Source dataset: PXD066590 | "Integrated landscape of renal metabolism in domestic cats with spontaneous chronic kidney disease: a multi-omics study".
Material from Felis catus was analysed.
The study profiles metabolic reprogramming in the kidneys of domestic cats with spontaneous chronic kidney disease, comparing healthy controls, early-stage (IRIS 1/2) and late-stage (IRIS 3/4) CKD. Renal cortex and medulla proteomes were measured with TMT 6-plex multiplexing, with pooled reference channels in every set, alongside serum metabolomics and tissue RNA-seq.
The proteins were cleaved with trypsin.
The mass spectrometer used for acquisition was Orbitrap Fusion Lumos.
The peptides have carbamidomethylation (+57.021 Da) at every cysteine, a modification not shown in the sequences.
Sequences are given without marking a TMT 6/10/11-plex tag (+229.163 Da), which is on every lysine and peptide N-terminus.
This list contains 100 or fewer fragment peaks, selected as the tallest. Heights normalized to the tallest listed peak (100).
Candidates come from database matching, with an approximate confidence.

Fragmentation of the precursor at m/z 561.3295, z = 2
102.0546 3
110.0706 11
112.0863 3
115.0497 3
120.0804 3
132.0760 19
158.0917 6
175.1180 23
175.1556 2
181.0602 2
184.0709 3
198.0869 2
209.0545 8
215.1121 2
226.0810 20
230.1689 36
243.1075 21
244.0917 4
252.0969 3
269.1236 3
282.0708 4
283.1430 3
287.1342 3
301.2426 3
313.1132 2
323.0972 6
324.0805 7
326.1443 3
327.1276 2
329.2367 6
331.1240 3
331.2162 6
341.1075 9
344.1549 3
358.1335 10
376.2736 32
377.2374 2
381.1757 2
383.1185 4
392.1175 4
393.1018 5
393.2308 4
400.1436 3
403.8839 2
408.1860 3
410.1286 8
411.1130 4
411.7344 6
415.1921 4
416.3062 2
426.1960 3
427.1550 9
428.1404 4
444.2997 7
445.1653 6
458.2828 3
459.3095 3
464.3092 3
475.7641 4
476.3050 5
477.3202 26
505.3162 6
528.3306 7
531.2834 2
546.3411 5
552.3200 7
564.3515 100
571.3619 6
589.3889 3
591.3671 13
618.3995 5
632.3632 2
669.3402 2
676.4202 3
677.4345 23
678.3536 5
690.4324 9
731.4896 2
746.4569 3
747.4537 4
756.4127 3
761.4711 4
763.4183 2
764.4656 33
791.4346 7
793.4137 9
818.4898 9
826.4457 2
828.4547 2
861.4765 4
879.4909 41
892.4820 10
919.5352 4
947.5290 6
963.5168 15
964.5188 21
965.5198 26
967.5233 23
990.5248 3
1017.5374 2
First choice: TLFVAGER
How sure: 90%
PTMs: only the fixed ones
Precursor mass error: +0.1 ppm
Bonds covered: 7 of 7
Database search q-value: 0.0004
Protein: Acyl-CoA synthetase short-chain family member 3, mitochondrial (ACSS3, A0ABI7XHX6)
Position in protein: 517-524
Protein's organism: Felis catus
Measured neutral mass: 1120.644 Da
Fragment annotation: 102.0546 -> imm(E); 112.0863 -> imm(R-NH3); 120.0804 -> imm(F); 158.0917 -> y1-NH3; 175.1180 -> y1; 230.1689 -> cleaved tag; 287.1342 -> y2-NH3; 331.2162 -> b1; 344.1549 -> y3-NH3; 415.1921 -> y4-NH3; 416.3062 -> a2; 444.2997 -> b2; 531.2834 -> y5; 552.3200 -> prec-H2O++; 591.3671 -> b3; 678.3536 -> y6; 690.4324 -> b4; 761.4711 -> b5; 791.4346 -> y7; 818.4898 -> b6; 919.5352 -> a7; 947.5290 -> b7